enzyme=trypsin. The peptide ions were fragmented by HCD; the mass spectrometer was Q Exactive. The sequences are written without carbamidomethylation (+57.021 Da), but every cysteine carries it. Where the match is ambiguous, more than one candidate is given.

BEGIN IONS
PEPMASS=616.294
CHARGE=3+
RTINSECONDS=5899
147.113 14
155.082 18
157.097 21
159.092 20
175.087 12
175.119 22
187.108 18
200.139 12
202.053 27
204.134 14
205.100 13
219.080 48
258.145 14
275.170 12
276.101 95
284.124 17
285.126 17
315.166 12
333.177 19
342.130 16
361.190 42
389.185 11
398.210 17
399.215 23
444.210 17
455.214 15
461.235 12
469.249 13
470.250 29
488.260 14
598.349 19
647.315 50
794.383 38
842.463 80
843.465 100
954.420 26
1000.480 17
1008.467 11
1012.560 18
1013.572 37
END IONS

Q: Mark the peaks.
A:
147.113: y1
159.092: imm(W)
187.108: y2-NH3
204.134: y2
315.166: y3-H2O
333.177: y3
389.185: y6-NH3²⁺
444.210: y4-NH3
461.235: y4
647.315: y5
794.383: y6
954.420: b8

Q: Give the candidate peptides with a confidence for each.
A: LKEYSSMDVFWQEGK [0.99]

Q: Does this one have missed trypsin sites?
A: 1; cleavage was missed after K2.